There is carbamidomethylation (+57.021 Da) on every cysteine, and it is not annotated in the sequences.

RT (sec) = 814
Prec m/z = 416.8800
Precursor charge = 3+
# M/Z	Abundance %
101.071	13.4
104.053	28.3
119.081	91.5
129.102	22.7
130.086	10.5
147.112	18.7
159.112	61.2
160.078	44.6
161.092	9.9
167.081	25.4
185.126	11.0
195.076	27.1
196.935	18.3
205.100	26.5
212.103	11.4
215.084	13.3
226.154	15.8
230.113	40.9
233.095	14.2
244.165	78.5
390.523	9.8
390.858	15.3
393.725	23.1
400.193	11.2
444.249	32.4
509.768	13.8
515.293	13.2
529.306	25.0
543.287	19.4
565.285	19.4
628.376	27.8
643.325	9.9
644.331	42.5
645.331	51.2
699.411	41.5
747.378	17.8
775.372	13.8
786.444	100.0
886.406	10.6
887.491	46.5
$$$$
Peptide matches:
- TQMTSAVREPK via the M+1 peak - 85%
PTMs: none; Elemental formula: C51H90N16O18S; Matched intensity: 55%; Backbone bonds with an ion: 8 of 10; Source protein: DNA-dependent protein kinase catalytic subunit (PRKDC, P78527); Measured neutral mass: 1247.618 Da (M+1 peak)
What each peak is:
147.112: y1
244.165: y2
529.306: y4
628.376: y5
699.411: y6
786.444: y7
393.725: y7^2
887.491: y8
444.249: y8^2
509.768: y9^2
230.113: b2
129.102: y1-H2O
130.086: y1-NH3
226.154: y2-H2O
565.285: y10-NH3^2
212.103: b2-H2O
205.100: internal MT-CO
215.084: internal MT-H2O
233.095: internal MT
101.071: Imm-Q
104.053: Imm-M

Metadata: The sample was obtained from Homo sapiens. The sample: strain: HEK293; material: cells; extract: total proteome; method: SILAC labelling; fraction: 06. Digestion enzyme: trypsin. Fragmentation technique: HCD.